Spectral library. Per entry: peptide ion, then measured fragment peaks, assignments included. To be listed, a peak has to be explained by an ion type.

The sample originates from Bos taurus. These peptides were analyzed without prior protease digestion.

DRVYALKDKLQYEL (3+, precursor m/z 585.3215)
102.055	1	imm E
132.102	4	y1
136.075	4	imm Y
243.133	5	y2-H2O
261.143	1	y2
265.118	1	int. YE-CO
293.112	3	int. YE
424.207	1	y3
534.264	2	b4
605.302	8	b5
718.386	12	b6
908.469	5	y7
961.508	3	b8
1036.564	4	y8
1089.601	4	b9
1184.676	3	b10-H2O
1202.681	5	b10
1313.719	5	b11-NH3
1330.746	15	b11
1465.811	11	a12
1493.811	25	b12
1594.854	15	a13
1605.833	8	b13-NH3
1622.849	55	b13
1638.916	3	y13
1753.942	100	precursor
Confidence: 99%

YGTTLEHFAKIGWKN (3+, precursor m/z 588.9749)
110.071	3	imm H
120.081	8	imm F
136.075	37	imm Y
193.097	5	a2
221.092	11	b2
244.128	13	y2-NH3
261.155	3	y2
504.254	3	y4
617.339	3	y5
792.423	4	y14-H2O 2+
816.468	3	y7
816.928	3	b14 2+
963.537	3	y8
1100.595	9	y9
1229.642	7	y10
1342.727	9	y11
1443.770	24	y12
1526.810	13	y13-H2O
1544.817	40	y13
1583.829	4	y14-H2O
1584.821	23	y14-NH3
1601.839	100	y14
1614.832	6	b14-H2O
Confidence: 99%

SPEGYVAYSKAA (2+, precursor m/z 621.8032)
102.055	6	imm E
136.076	22	imm Y
157.097	23	a2
161.092	8	y2
185.092	21	b2
216.134	17	int. SK
227.103	7	int. PE
289.186	8	y3
296.123	5	b3-H2O
314.134	16	b3
371.156	8	b4
376.218	14	y4
506.224	17	a5
521.275	5	y5-H2O
534.220	16	b5
539.282	16	y5
546.259	4	int. PEGYV
605.296	6	a6
610.318	36	y6
633.288	19	b6
704.321	16	b7
709.388	34	y7
867.388	15	b8
872.451	17	y8
929.470	49	y9
954.418	11	b9
1040.511	5	y10-H2O
1058.512	37	y10
1135.541	18	b11-H2O
1153.549	22	b11
1155.566	57	y11
1242.605	100	precursor
Confidence: 99%